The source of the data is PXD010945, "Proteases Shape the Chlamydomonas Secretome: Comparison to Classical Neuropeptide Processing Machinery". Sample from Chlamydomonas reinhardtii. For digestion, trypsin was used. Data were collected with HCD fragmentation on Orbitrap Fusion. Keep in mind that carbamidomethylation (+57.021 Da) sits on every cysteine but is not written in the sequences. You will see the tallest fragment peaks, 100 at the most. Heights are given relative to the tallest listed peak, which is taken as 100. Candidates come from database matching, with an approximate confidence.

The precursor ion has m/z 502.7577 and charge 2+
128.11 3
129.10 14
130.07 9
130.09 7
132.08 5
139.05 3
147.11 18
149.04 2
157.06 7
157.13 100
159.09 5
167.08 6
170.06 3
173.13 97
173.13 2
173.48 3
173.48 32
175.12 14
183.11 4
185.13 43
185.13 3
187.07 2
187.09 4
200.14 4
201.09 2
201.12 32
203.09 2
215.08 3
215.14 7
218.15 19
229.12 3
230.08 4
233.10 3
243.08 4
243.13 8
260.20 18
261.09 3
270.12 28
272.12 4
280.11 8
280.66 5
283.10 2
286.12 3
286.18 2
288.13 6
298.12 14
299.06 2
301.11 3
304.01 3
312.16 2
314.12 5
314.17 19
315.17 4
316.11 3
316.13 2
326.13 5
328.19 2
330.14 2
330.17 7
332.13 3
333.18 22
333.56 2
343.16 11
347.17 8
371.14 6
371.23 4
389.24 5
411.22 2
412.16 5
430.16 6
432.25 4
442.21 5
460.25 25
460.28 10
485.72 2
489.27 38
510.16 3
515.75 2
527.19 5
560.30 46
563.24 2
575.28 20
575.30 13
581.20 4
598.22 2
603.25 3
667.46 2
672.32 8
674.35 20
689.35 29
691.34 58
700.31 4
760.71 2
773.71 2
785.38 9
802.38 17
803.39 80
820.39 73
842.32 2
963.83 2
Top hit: ALEMAGVDAK, almost certain
Modifications: none
Molecular formula: C42H73N11O15S
Calculated monoisotopic mass: 1003.5008 Da
Matched intensity: 48%
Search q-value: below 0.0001
From protein: beta-ketoacyl-[acyl-carrier-protein] synthase III (CHLRE_04g216950v5, A0A2K3DTB8)
Organism: Chlamydomonas reinhardtii
Fragment assignments:
  147.11 y1
  218.15 y2
  333.18 y3
  432.25 y4
  489.27 y5
  560.30 y6
  280.66 y6 2+
  691.34 y7
  820.39 y8
  185.13 b2
  314.17 b3
  129.10 y1-H2O
  130.09 y1-NH3
  200.14 y2-H2O
  201.12 y2-NH3
  315.17 y3-H2O
  802.38 y8-H2O
  157.13 a2
  286.18 a3
  187.07 internal DA
  203.09 internal MA
  215.14 internal LE-CO
  233.10 internal EM-CO
  243.08 internal EM-H2O
  243.13 internal LE
  261.09 internal EM
  272.12 internal GVD
  314.12 internal EMA-H2O
  332.13 internal EMA
  343.16 internal AGVD